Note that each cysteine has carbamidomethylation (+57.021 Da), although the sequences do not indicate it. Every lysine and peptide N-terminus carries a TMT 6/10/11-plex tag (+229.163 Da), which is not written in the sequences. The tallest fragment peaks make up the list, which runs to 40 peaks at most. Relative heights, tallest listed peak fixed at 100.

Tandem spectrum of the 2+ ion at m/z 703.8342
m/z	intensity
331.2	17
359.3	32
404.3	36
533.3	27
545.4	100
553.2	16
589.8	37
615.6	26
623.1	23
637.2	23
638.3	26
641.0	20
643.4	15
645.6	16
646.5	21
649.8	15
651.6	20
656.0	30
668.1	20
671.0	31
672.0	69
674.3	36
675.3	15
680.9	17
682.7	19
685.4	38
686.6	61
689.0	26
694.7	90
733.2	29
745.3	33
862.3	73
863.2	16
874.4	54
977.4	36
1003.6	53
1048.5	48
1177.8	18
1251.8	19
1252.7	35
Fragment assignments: 404.3 = y4+ | 533.3 = y5+ | 733.2 = y7+ | 862.3 = y8+ | 977.4 = y9+ | 1048.5 = y10+ | 359.3 = b1+ | 545.4 = b3+ | 674.3 = b4+ | 745.3 = b5+ | 874.4 = b6+ | 1003.6 = b7+ | 331.2 = a1+ | 646.5 = a4+ | 694.7 = p-H2O++ | 675.3 = b4+ isotope | 863.2 = y8+ isotope
Likeliest peptide: EADEAEESAAR (confidence 99%)
Modified residues: only the fixed ones
Elemental formula: C53[13C]4H92N15[15N]O25
Monoisotopic mass: 1405.6524 Da
Precursor error: +1.0 ppm
Intensity explained: 54%
Cleavages seen: 7 of 10
Source protein: DNA-directed RNA polymerase subunit (PAPYR_4329, A0ABQ8UK52)
Protein positions: 1484-1494
Organism: Paratrimastix pyriformis
Measured neutral mass: 1405.654 Da
Stretches of unproven order: S8-R11

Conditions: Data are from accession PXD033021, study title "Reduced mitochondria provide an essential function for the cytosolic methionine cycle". This sample is of Paratrimastix pyriformis origin. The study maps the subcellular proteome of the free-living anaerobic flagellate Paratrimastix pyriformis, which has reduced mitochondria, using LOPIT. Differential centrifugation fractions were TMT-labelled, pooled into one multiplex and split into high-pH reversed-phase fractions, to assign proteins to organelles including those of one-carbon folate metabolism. Sample conditions: material: cells; tmt channels: differential centrifugation subcellular fractions (LOPIT). Protease used: trypsin. For these measurements the instrument was Orbitrap Fusion and fragmentation was done by CID. Fragment masses are of low resolution, good to about 0.5 m/z.